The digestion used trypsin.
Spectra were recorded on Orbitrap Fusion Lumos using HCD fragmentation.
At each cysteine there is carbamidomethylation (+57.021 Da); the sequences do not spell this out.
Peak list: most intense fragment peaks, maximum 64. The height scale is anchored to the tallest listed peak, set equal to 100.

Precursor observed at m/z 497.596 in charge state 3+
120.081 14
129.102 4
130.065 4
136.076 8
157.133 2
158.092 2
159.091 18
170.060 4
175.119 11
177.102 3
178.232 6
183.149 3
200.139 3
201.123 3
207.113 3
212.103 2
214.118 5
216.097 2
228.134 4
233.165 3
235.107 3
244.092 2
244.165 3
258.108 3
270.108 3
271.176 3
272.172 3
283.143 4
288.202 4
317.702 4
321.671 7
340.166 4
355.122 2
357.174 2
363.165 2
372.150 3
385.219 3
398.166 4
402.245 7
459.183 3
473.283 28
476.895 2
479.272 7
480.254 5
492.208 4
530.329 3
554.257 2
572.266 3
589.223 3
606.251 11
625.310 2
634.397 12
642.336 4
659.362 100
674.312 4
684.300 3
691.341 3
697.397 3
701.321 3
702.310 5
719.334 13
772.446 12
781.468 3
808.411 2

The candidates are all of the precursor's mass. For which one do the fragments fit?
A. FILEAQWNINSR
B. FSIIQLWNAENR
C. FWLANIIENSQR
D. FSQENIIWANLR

Best fit: D
Matched ions (b and y): 1 for A, 2 for B, 1 for C and 11 for D.

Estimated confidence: confident
What each peak is:
m/z 175.119: y1 +R
m/z 288.202: y2 +L
m/z 402.245: y3 +N
m/z 473.283: y4 +A
m/z 659.362: y5 +W
m/z 772.446: y6 +I
m/z 235.107: b2 +FS
m/z 363.165: b3 +Q
m/z 492.208: b4 +E
m/z 606.251: b5 +N
m/z 719.334: b6 +I
m/z 158.092: y1-NH3
m/z 271.176: y2-NH3
m/z 385.219: y3-NH3
m/z 642.336: y5-NH3
m/z 321.671: y5-NH3 2+
m/z 589.223: b5-NH3
m/z 701.321: b6-H2O
m/z 702.310: b6-NH3
m/z 207.113: a2
m/z 691.341: a6
m/z 200.139: internal NI-CO
m/z 216.097: internal SQ
m/z 228.134: internal NI
m/z 244.092: internal EN
m/z 258.108: internal QE
m/z 357.174: internal ENI
m/z 372.150: internal QEN
m/z 459.183: internal SQEN
m/z 120.081: Imm-F
m/z 159.091: Imm-W